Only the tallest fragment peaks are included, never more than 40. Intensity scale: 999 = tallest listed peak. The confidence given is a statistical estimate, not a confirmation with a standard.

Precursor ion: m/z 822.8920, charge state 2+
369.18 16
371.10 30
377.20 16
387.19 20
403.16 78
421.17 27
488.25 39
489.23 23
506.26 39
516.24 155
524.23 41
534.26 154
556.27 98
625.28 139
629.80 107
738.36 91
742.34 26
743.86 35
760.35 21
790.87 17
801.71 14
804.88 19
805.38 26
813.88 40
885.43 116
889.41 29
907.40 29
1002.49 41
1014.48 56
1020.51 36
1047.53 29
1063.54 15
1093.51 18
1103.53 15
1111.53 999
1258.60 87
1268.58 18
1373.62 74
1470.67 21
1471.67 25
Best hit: GTIDFPEFLTM[Oxidation]MAR
Assignment confidence: 0.90
Alternatives: GTIDFPEFLTMM[Oxidation]AR, probability 0.05
The peaks do not settle the modification site.
Monoisotopic mass: 1643.7688 Da | Explained intensity: 87% | Source protein: Calmodulin-1 (CALM1, P0DP23) | Residues: 62-75 | Cleavage: one end was not made by the enzyme
Matched peaks (top candidate): 524.23 (y4); 625.28 (y5); 738.36 (y6); 885.43 (y7); 1014.48 (y8); 1111.53 (y9); 556.27 (y9++); 1258.60 (y10); 629.80 (y10++); 1373.62 (y11); 743.86 (y12++); 534.26 (b5); 760.35 (b7); 1020.51 (b9); 1268.58 (b11); 1470.67 (b13); 1047.53 (y9-CH4SO); 1093.51 (y9-H2O); 516.24 (b5-H2O); 742.34 (b7-H2O); 889.41 (b8-H2O); 1002.49 (b9-H2O); 506.26 (a5); 813.88 (parent-H2O++); 1471.67 (b13 M+1)

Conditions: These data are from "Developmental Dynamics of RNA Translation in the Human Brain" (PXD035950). Taxon: Homo sapiens. Cleavage enzyme: trypsin. MS/MS on LTQ Orbitrap Velos, fragmentation by CID.